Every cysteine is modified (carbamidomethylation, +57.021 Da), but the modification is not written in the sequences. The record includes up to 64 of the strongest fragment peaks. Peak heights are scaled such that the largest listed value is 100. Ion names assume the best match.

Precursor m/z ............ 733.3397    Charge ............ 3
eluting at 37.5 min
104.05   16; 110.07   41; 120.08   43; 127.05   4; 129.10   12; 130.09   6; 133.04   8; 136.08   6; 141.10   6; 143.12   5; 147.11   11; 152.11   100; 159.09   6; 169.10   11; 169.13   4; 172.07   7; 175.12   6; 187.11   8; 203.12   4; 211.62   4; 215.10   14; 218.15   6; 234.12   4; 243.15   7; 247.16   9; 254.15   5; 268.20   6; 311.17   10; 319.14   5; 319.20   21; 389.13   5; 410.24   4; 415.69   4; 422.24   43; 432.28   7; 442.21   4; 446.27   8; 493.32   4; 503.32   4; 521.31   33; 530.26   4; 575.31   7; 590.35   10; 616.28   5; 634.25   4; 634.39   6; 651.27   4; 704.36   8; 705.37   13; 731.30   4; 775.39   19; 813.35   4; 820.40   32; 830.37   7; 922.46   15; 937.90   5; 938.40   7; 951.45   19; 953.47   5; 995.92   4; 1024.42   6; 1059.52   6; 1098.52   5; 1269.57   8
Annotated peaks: y(1) +K (147.11) | y(2) +A (218.15) | y(3) +T (319.20) | y(4) +I (432.28) | y(5) +A (503.32) | y(6) +S (590.35) | y(7) +D (705.37) | y(8) +D (820.40) | y(9) +M (951.45) | y(10) +F (1098.52) | y(12) +GN (1269.57) | b(2) +VD (215.10) | b(6) (634.25) | b(7) +K[Crotonyl] (830.37) | b(7)^2 (415.69) | y(1)-18 (129.10) | y(1)-17 (130.09) | b(7)-17 (813.35) | a(2) (187.11) | internal GNF (319.14) | internal DDSA (389.13) | internal NK[Crotonyl]V (410.24) | internal MNK[Crotonyl] (442.21) | Imm-M (104.05) | Imm-F (120.08)
Ranked matches: {"VDSSMNK[Crotonyl]VGNFMDDSAITAK": "99%"}
Modified residues: crotonylation on K7 | Calculated monoisotopic mass: 2197.0031 Da | Precursor mass error: -2.7 ppm | Cleavages seen: 14 of 19 | Protein match: Osmotically-inducible protein Y (osmY, P0AFH8) | Location: 43-62

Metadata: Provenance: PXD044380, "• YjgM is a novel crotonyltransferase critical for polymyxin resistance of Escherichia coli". Sampled organism(s): Escherichia coli. The peptides result from digestion with trypsin. Spectra from Q Exactive, fragmentation method HCD.